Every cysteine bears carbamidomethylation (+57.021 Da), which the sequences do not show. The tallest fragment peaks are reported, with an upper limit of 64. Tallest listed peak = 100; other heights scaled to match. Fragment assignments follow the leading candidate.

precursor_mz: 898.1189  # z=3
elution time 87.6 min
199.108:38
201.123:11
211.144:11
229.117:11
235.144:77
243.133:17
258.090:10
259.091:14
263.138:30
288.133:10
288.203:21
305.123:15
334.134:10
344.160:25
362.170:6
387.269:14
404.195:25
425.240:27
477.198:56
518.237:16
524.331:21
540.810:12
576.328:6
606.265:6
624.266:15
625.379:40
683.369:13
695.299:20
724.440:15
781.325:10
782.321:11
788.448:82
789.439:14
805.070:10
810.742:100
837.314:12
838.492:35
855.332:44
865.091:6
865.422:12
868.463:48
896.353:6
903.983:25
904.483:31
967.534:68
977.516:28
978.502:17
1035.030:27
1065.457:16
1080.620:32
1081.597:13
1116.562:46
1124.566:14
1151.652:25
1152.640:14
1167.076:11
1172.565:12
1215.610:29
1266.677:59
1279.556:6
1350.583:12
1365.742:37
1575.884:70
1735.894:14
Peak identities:
- y21^3+, 810.742
- y14^2+, 788.448
- a2, 235.144
- y14, 1575.884
- y8, 967.534
- y11, 1266.677
- internal-PTYD, 477.198
- y15^2+, 868.463
- y19^2+, 1116.562
- y5, 625.379
- internal-PT, 199.108
- y12, 1365.742
- y7, 838.492
- y9, 1080.620
- y16^2+ iso1, 904.483
- b2, 263.138
- y21^2+, 1215.610
- y17^2+, 977.516
- y18^2+, 1035.030
- internal-PIVD, 425.240
- internal-YPT-H2O, 344.160
- y10, 1151.652
- y16^2+, 903.983
- y4, 524.331
- y2, 288.203
- internal-PTYDFA, 695.299
- internal-IE, 243.133
- internal-PTYDF, 624.266
- y6, 724.440
- y3, 387.269
- y15, 1735.894
- y12^2+, 683.369
- y9^2+, 540.810
- y22^3+ iso1, 865.422
- internal-PI, 211.144
- y20^2+, 1167.076
- internal-VT, 201.123
- internal-CP, 258.090
- y10^2+, 576.328
- internal-YPT, 362.170
- y22^3+, 865.091
ID: VYPTYDFACPIVDAIENVTHVLR, probability 0.99
Molecular formula: C123H186N30O36S | Intensity explained: 80% | Bond coverage: 20 of 22 | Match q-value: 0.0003 | From protein: Bifunctional glutamate/proline--tRNA ligase (PSYICH_LOCUS12295, A0A9P0GDY6)

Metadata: The sample derives from Psylliodes chrysocephalus. Experimental condition: material: whole body, adult females (pool of 4). The protease here was trypsin. Tandem mass spectra were obtained on Q Exactive by means of HCD fragmentation.